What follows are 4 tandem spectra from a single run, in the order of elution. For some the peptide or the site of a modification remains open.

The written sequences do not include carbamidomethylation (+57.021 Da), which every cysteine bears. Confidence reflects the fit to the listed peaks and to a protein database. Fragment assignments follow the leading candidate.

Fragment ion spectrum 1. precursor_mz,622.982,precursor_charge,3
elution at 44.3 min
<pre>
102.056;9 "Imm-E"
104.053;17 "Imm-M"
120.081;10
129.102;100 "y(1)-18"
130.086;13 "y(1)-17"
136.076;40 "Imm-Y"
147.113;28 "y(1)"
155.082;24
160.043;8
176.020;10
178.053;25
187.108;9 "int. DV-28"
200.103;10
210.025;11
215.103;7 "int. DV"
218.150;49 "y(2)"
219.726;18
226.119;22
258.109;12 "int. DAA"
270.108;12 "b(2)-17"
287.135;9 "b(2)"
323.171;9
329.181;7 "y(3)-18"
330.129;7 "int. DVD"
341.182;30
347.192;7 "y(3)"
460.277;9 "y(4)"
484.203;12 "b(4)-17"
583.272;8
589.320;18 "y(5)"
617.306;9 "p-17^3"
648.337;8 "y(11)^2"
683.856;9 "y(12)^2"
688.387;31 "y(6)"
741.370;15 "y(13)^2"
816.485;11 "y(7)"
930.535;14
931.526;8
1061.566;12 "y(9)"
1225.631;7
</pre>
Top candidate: [+43.0058]-KDVDAAYMNKVELEAK
Assignment confidence: 0.80
Next best: K[+43.0058]DVDAAYMNKVELEAK [0.10]
These differ only in where the modification sits.

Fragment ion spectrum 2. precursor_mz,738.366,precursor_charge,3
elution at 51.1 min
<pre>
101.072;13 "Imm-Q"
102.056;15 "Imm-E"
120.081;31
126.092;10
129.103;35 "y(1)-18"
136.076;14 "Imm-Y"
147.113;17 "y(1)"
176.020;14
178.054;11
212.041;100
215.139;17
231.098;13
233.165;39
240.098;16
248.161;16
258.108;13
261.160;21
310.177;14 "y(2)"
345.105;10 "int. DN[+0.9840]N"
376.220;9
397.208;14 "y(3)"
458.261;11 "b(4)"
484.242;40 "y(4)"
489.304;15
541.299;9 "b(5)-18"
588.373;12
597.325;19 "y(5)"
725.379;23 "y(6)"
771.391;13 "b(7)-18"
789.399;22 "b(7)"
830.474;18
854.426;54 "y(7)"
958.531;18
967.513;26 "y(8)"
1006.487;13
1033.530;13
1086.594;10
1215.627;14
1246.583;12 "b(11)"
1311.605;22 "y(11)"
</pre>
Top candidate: SKELTTEIDN[+0.9840]NIEQISSYK
Assignment confidence: 0.50
Next best: SKELTTEIDNN[+0.9840]IEQISSYK [0.45]
These differ only in where the modification sits.
Source protein: Keratin, type I cytoskeletal 10 (KRT10, P13645)

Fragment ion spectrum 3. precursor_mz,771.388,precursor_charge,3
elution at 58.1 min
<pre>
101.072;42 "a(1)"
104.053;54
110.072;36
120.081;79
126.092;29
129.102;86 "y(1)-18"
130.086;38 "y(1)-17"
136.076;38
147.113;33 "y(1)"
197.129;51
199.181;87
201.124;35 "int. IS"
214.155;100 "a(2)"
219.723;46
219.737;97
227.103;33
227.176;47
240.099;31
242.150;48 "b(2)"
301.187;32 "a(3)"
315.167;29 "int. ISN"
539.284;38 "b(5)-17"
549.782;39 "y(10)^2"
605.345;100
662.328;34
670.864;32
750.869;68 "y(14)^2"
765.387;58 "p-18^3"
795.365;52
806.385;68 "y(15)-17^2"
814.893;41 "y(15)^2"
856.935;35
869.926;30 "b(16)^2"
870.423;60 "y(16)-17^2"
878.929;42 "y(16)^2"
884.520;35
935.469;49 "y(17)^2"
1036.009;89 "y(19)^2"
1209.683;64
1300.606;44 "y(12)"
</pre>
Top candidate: QISNLQQSISDAEQ[-17.0265]RGENALK
Assignment confidence: 0.30
Next best: QISNLQQSISDAEQRGEN[-17.0265]ALK [0.05]; something else [0.65]
These differ only in where the modification sits.

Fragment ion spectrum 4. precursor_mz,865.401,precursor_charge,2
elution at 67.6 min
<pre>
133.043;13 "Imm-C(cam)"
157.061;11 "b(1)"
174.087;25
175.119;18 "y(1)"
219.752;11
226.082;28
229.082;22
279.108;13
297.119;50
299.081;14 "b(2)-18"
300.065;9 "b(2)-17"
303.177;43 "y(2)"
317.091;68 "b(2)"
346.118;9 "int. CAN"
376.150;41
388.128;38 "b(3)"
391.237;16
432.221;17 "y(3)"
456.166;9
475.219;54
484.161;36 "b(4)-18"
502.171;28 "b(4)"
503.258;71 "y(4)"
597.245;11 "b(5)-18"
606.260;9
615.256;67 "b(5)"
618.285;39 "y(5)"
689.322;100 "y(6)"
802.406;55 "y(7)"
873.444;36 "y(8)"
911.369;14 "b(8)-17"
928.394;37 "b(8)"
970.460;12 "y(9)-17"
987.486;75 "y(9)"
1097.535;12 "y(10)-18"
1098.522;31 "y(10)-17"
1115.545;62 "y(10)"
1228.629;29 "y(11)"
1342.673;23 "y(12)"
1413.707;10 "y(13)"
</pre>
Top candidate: [+27.9949]-QCANLQNAIADAEQR
Assignment confidence: 0.85
Next best: something else [0.15]
Modifications: formylation on the N-terminus | Elemental formula: C68H112N24O27S | Theoretical neutral mass: 1728.7849 Da | Bonds covered: 14 of 14 | Source protein: Keratin, type II cytoskeletal 5 (KRT5, P13647)

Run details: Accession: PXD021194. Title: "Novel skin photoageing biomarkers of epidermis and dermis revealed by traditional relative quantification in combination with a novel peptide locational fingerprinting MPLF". The sample was sourced from Homo sapiens. Experimental condition: material: skin epidermis. Digestion was done with trypsin. How were the spectra acquired? On Q Exactive, using HCD.